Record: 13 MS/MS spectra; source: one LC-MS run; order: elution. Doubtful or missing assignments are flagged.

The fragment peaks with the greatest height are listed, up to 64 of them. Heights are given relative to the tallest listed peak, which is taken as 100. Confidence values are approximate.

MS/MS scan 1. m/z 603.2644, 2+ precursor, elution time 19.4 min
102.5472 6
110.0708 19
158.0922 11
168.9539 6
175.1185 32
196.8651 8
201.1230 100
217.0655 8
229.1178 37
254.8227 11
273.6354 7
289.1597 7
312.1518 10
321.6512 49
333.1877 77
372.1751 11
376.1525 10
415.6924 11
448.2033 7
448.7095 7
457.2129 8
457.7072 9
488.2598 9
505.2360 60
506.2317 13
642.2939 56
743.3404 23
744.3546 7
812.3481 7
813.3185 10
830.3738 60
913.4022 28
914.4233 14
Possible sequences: {"DLM[+15.9949]STHGDTGR": "high"}
Chemical formula: C46H76N16O20S
Monoisotopic mass: 1204.5143 Da
Precursor mass error: -0.0 ppm
Bond coverage: 7 of 10
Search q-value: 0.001
Neutral mass: 1204.514 Da
Peak labels: 110.0708 = imm. H; 158.0922 = y(1)-NH3; 175.1185 = y(1); 201.1230 = a(2); 229.1178 = b(2); 321.6512 = y(6)(2+); 333.1877 = y(3); 372.1751 = y(7)(2+); 376.1525 = b(3); 415.6924 = y(8)(2+); 505.2360 = y(5); 642.2939 = y(6); 743.3404 = y(7); 830.3738 = y(8)

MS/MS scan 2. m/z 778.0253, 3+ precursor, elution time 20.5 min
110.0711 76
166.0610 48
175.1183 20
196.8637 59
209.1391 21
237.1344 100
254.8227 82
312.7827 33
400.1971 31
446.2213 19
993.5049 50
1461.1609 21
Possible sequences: {"VHYVNAGYM[+15.9949]SHPM[+15.9949]HIHNHR": "low"}
Neutral mass: 2331.054 Da
Peak labels: 110.0711 = imm. H; 175.1183 = y(1); 209.1391 = a(2); 237.1344 = b(2); 400.1971 = b(3)

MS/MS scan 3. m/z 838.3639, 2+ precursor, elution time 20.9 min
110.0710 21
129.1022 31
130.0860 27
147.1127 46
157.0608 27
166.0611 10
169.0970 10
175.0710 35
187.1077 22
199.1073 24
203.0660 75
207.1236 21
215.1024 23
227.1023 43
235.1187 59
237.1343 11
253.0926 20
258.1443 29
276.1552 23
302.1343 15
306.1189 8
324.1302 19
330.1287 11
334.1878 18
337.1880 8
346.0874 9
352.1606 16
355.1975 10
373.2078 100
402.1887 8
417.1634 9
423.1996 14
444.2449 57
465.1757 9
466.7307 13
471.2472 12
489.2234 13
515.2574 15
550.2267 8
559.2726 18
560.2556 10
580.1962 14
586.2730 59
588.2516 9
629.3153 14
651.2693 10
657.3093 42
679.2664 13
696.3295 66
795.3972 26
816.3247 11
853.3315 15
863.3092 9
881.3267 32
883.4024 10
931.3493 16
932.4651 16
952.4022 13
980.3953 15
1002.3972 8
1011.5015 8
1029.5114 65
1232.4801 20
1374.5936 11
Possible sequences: {"SDVDDDPHVHDAPEK": "high"}
Chemical formula: C69H102N20O29
Monoisotopic mass: 1674.7122 Da
Precursor mass error: +0.6 ppm
Bond coverage: 12 of 14
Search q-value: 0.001
Neutral mass: 1674.713 Da
Peak labels: 110.0710 = imm. H; 129.1022 = y(1)-H2O; 130.0860 = y(1)-NH3; 147.1127 = y(1); 169.0970 = internal AP; 175.0710 = a(2); 187.1077 = internal DV-CO; 199.1073 = internal PE-CO; 203.0660 = b(2); 207.1236 = internal PH-CO; 215.1024 = internal DV; 227.1023 = internal PE; 235.1187 = internal PH; 237.1343 = internal HV; 253.0926 = internal HD; 258.1443 = y(2)-H2O; 276.1552 = y(2); 302.1343 = b(3); 324.1302 = internal HDA; 330.1287 = internal DVD; 334.1878 = internal PHV; 346.0874 = internal DDD; 352.1606 = internal VHD; 355.1975 = y(3)-H2O; 373.2078 = y(3); 417.1634 = b(4); 423.1996 = internal VHDA; 444.2449 = y(4); 465.1757 = internal DDPH; 466.7307 = y(8)(2+); 471.2472 = internal PHVH; 489.2234 = internal HVHD; 515.2574 = y(9)(2+); 550.2267 = b(10)-H2O(2+); 559.2726 = y(5); 586.2730 = internal PHVHD; 657.3093 = internal PHVHDA; 696.3295 = y(6); 795.3972 = y(7); 853.3315 = a(8); 863.3092 = b(8)-H2O; 881.3267 = b(8); 932.4651 = y(8); 952.4022 = a(9); 980.3953 = b(9); 1011.5015 = y(9)-H2O; 1029.5114 = y(9); 1232.4801 = b(11); 1374.5936 = y(12)

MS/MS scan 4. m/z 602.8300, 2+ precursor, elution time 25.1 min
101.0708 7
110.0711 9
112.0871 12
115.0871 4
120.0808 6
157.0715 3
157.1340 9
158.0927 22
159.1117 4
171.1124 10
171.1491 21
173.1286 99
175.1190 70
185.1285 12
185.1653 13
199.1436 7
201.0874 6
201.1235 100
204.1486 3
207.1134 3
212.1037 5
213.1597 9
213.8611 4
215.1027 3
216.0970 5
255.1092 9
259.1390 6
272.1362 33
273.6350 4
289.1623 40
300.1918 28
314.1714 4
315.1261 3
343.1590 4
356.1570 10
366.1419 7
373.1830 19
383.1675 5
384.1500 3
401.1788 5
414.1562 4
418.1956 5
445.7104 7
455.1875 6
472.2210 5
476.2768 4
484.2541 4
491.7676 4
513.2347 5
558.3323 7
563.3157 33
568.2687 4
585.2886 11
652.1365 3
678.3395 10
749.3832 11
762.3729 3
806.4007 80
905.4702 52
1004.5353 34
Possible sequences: {"TVVVGADSTVTR": "high"}
Chemical formula: C50H89N15O19
Monoisotopic mass: 1203.6459 Da
Precursor mass error: -0.4 ppm
Bond coverage: 7 of 11
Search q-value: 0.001
Neutral mass: 1203.645 Da
Peak labels: 112.0871 = imm. R-NH3; 158.0927 = y(1)-NH3; 171.1491 = internal VV-CO; 173.1286 = a(2); 175.1190 = y(1); 199.1436 = internal VV; 201.1235 = b(2); 259.1390 = y(2)-NH3; 300.1918 = b(3); 343.1590 = internal VGAD; 563.3157 = y(5); 678.3395 = y(6); 749.3832 = y(7); 806.4007 = y(8); 905.4702 = y(9); 1004.5353 = y(10)

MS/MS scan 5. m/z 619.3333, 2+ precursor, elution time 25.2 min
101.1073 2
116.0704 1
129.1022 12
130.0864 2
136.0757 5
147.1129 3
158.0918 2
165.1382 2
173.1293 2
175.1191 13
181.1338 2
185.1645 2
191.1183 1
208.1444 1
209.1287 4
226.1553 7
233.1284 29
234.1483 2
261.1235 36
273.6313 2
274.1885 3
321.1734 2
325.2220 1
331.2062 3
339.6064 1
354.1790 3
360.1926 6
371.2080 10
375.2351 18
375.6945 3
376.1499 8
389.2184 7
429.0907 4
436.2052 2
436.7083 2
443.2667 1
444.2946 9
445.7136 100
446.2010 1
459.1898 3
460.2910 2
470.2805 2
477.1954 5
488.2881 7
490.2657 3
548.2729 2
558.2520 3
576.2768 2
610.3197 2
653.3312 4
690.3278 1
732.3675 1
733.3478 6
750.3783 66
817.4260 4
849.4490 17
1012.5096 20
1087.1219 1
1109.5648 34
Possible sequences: {"KPYVPYDTVR": "high"}
Chemical formula: C58H88N14O16
Monoisotopic mass: 1236.6503 Da
Precursor mass error: +1.4 ppm
Bond coverage: 9 of 9
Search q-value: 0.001
Neutral mass: 1236.652 Da
Peak labels: 101.1073 = a(1); 136.0757 = imm. Y; 158.0918 = y(1)-NH3; 175.1191 = y(1); 208.1444 = b(2)-H2O; 209.1287 = b(2)-NH3; 226.1553 = b(2); 233.1284 = internal PY-CO; 261.1235 = internal PY; 274.1885 = y(2); 360.1926 = internal PYV; 371.2080 = b(3)-H2O; 375.2351 = y(3); 375.6945 = y(6)(2+); 376.1499 = internal PYD; 389.2184 = b(3); 460.2910 = a(4); 470.2805 = b(4)-H2O; 477.1954 = internal PYDT; 488.2881 = b(4); 490.2657 = y(4); 653.3312 = y(5); 732.3675 = y(6)-H2O; 733.3478 = y(6)-NH3; 750.3783 = y(6); 849.4490 = y(7); 1012.5096 = y(8); 1109.5648 = y(9)

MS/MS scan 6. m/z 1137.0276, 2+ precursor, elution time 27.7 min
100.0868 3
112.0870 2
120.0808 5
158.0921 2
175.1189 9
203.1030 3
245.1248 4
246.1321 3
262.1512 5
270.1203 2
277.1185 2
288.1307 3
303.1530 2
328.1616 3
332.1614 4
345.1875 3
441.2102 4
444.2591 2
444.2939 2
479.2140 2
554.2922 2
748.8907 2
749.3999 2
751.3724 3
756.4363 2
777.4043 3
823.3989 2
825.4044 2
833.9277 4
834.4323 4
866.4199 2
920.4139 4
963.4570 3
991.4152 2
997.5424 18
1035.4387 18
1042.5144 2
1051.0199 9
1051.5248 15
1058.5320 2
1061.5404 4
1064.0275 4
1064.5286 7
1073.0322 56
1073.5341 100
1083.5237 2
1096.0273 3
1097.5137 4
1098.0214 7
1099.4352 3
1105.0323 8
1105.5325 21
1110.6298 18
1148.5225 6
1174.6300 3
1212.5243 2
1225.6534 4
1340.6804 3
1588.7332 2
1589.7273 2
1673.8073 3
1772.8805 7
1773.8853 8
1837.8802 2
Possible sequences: {"TTFESM[+15.9949]RDDLPGSAQIVM[+15.9949]SR": "fairly high"}
Chemical formula: C93H153N27O35S2
Monoisotopic mass: 2272.0464 Da
Precursor mass error: -2.5 ppm
Bond coverage: 7 of 19
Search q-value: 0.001
Neutral mass: 2272.041 Da
Peak labels: 112.0870 = imm. R-NH3; 120.0808 = imm. F; 158.0921 = y(1)-NH3; 175.1189 = y(1); 203.1030 = b(2); 245.1248 = y(2)-NH3; 262.1512 = y(2); 332.1614 = b(3)-H2O; 345.1875 = y(3)-CH4SO; 444.2591 = y(4)-CH4SO; 479.2140 = b(4); 749.3999 = y(6); 756.4363 = y(7)-CH4SO; 920.4139 = b(8)-CH4SO; 997.5424 = y(10)-CH4SO; 1035.4387 = b(9)-CH4SO; 1061.5404 = y(10); 1099.4352 = b(9); 1105.0323 = parent-CH4SO(2+); 1105.5325 = parent-CH4SO(2+) 13C; 1110.6298 = y(11)-CH4SO; 1148.5225 = b(10)-CH4SO; 1174.6300 = y(11); 1212.5243 = b(10); 1225.6534 = y(12)-CH4SO; 1340.6804 = y(13)-CH4SO; 1588.7332 = b(15)-CH4SO; 1589.7273 = b(15)-CH4SO 13C

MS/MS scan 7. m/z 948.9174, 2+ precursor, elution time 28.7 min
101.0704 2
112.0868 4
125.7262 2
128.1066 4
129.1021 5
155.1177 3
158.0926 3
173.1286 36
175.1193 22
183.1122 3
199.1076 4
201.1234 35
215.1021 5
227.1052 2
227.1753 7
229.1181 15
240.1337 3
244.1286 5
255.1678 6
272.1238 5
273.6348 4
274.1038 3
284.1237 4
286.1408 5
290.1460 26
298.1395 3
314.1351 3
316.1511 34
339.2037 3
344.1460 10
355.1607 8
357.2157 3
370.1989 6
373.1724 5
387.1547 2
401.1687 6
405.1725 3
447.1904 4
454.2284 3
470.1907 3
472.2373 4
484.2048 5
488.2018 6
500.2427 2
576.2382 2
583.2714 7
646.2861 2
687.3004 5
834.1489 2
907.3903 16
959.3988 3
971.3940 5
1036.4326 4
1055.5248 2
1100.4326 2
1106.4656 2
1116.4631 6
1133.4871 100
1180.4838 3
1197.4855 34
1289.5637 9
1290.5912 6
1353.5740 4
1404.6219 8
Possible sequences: {"TVDLDGVPEGYQAM[+15.9949]DDR": "high"}
Chemical formula: C78H121N21O32S
Monoisotopic mass: 1895.8207 Da
Precursor mass error: -0.3 ppm
Bond coverage: 9 of 16
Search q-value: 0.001
Neutral mass: 1895.820 Da
Peak labels: 101.0704 = imm. Q; 112.0868 = imm. R-NH3; 158.0926 = y(1)-NH3; 173.1286 = a(2); 175.1193 = y(1); 183.1122 = b(2)-H2O; 201.1234 = b(2); 272.1238 = internal DGV; 284.1237 = internal PEG; 286.1408 = internal LDG; 290.1460 = y(2); 298.1395 = b(3)-H2O; 316.1511 = b(3); 344.1460 = internal DLD; 401.1687 = internal DLDG; 405.1725 = y(3); 447.1904 = internal PEGY; 583.2714 = b(6)-H2O; 646.2861 = internal PEGYQA; 907.3903 = y(8)-CH4SO; 971.3940 = y(8); 1036.4326 = y(9)-CH4SO; 1100.4326 = y(9); 1133.4871 = y(10)-CH4SO; 1197.4855 = y(10); 1353.5740 = y(12)

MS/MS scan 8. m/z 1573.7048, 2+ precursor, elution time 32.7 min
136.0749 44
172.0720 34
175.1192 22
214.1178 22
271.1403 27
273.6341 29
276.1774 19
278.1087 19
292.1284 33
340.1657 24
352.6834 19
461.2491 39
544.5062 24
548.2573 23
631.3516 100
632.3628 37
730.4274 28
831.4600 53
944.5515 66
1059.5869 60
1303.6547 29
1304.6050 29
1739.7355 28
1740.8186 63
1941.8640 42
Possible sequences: {"GNVNYQEVSVDSDGTYDEDDITVGLTQGR": "fairly high"}
Chemical formula: C130H200N36O55
Monoisotopic mass: 3145.3960 Da
Precursor mass error: -0.3 ppm
Bond coverage: 12 of 28
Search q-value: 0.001
Neutral mass: 3145.395 Da
Peak labels: 136.0749 = imm. Y; 172.0720 = b(2); 175.1192 = y(1); 214.1178 = internal NV; 271.1403 = b(3); 292.1284 = internal YQ; 461.2491 = y(4); 548.2573 = b(5); 631.3516 = y(6); 730.4274 = y(7); 831.4600 = y(8); 944.5515 = y(9); 1059.5869 = y(10); 1303.6547 = y(12); 1941.8640 = y(18)

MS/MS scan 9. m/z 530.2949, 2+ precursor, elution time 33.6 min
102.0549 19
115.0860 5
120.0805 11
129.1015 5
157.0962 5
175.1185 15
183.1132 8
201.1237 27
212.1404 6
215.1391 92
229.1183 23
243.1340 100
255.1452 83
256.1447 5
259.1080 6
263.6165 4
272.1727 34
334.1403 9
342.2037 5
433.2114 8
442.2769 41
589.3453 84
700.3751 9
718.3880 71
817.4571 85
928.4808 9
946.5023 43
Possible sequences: {"IEVEFGLPR": "high"}
Chemical formula: C49H78N12O14
Monoisotopic mass: 1058.5760 Da
Precursor mass error: -0.8 ppm
Bond coverage: 7 of 8
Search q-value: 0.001
Neutral mass: 1058.575 Da
Peak labels: 102.0549 = imm. E; 120.0805 = imm. F; 175.1185 = y(1); 201.1237 = internal EV-CO; 215.1391 = a(2); 229.1183 = internal EV; 243.1340 = b(2); 255.1452 = y(2)-NH3; 272.1727 = y(2); 334.1403 = internal EFG; 342.2037 = b(3); 433.2114 = internal VEFG; 442.2769 = y(4); 589.3453 = y(5); 700.3751 = y(6)-H2O; 718.3880 = y(6); 817.4571 = y(7); 928.4808 = y(8)-H2O; 946.5023 = y(8)

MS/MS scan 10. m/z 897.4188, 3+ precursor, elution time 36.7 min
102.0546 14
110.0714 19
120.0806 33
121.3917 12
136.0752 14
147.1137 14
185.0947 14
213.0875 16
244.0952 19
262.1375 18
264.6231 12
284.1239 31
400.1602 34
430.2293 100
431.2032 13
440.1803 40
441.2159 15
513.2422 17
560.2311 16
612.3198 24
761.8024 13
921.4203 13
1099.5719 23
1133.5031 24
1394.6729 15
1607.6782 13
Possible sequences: {"FDHLVAGFEQQGLDPDAFEYYTK": "fairly high"}
Chemical formula: C125H172N28O39
Monoisotopic mass: 2689.2336 Da
Precursor mass error: +0.3 ppm
Bond coverage: 6 of 22
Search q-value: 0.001
Neutral mass: 2689.235 Da
Peak labels: 102.0546 = imm. E; 110.0714 = imm. H; 120.0806 = imm. F; 136.0752 = imm. Y; 147.1137 = y(1); 284.1239 = internal PDA; 400.1602 = b(3); 440.1803 = internal FEY; 513.2422 = b(4); 560.2311 = internal PDAFE; 612.3198 = b(5); 921.4203 = y(7); 1133.5031 = y(9)

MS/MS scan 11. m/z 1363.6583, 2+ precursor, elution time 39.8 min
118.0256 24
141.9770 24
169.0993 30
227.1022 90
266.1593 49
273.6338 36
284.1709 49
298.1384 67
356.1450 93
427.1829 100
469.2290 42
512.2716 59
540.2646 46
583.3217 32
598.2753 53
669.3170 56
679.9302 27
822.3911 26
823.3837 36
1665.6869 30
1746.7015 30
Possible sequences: {"APEEIEMTLDDLVLTTDQEGEIHK": "fairly high"}
Chemical formula: C116H188N28O45S
Monoisotopic mass: 2725.3004 Da
Precursor mass error: +0.6 ppm
Bond coverage: 7 of 23
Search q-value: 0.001
Neutral mass: 2725.302 Da
Peak labels: 169.0993 = b(2); 227.1022 = internal PE; 266.1593 = y(2)-H2O; 284.1709 = y(2); 298.1384 = b(3); 356.1450 = internal PEE; 427.1829 = b(4); 469.2290 = internal PEEI; 512.2716 = a(5); 540.2646 = b(5); 583.3217 = y(5); 598.2753 = internal PEEIE; 669.3170 = b(6); 823.3837 = y(7)-NH3

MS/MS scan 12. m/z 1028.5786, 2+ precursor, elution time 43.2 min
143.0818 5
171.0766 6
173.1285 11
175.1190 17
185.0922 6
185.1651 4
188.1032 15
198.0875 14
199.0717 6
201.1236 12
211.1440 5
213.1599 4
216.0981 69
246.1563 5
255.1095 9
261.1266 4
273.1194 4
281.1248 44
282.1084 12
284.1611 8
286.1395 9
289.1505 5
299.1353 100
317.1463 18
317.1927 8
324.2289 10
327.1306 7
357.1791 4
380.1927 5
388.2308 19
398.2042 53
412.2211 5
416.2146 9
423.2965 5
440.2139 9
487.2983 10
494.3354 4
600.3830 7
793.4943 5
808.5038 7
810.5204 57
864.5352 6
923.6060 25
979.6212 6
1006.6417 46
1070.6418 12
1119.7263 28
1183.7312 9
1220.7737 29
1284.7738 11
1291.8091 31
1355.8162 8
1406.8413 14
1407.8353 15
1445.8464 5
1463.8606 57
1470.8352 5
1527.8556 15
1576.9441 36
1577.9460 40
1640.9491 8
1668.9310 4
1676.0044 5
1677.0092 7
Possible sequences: {"NTTVLGDATIM[+15.9949]LPLLVAAAR": "high"}
Chemical formula: C90H158N24O28S
Monoisotopic mass: 2055.1398 Da
Precursor mass error: +1.4 ppm
Bond coverage: 17 of 19
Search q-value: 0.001
Neutral mass: 2055.143 Da
Peak labels: 143.0818 = internal AA; 173.1285 = internal TV-CO; 175.1190 = y(1); 185.1651 = internal VL-CO; 188.1032 = a(2); 198.0875 = b(2)-H2O; 199.0717 = b(2)-NH3; 201.1236 = internal TV; 211.1440 = internal LP; 213.1599 = internal VL; 216.0981 = b(2); 246.1563 = y(2); 261.1266 = internal IM[+15.9949]; 286.1395 = internal LGD; 289.1505 = a(3); 299.1353 = b(3)-H2O; 317.1463 = b(3); 317.1927 = y(3); 324.2289 = internal LPL; 357.1791 = internal LGDA; 388.2308 = y(4); 398.2042 = b(4)-H2O; 416.2146 = b(4); 423.2965 = internal PLLV; 487.2983 = y(5); 494.3354 = internal PLLVA; 600.3830 = y(6); 793.4943 = y(8)-NH3; 810.5204 = y(8); 923.6060 = y(9); 1006.6417 = y(10)-CH4SO; 1070.6418 = y(10); 1119.7263 = y(11)-CH4SO; 1183.7312 = y(11); 1220.7737 = y(12)-CH4SO; 1284.7738 = y(12); 1291.8091 = y(13)-CH4SO; 1355.8162 = y(13); 1406.8413 = y(14)-CH4SO; 1407.8353 = y(14)-CH4SO 13C; 1463.8606 = y(15)-CH4SO; 1470.8352 = y(14); 1527.8556 = y(15); 1576.9441 = y(16)-CH4SO; 1577.9460 = y(16)-CH4SO 13C; 1640.9491 = y(16); 1668.9310 = b(16); 1676.0044 = y(17)-CH4SO; 1677.0092 = y(17)-CH4SO 13C

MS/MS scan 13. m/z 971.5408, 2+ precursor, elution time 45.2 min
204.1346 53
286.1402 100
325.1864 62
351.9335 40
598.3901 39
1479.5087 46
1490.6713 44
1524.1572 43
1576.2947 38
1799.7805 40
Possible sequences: {"IDGLETLMFPLNPVVVGK": "low"}
Neutral mass: 1941.067 Da
Peak labels: 204.1346 = y(2); 286.1402 = b(3); 325.1864 = internal PLN; 598.3901 = y(6)

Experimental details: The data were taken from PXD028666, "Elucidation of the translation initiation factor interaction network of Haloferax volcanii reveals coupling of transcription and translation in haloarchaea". Species: Haloferax volcanii. The sample: material: cytoplasmic extract, nickel affinity eluate; extract: His6-tag co-affinity isolation, tryptic digest. Digested with trypsin. The fragmentation method was HCD, and the measurements were made on LTQ Orbitrap Velos.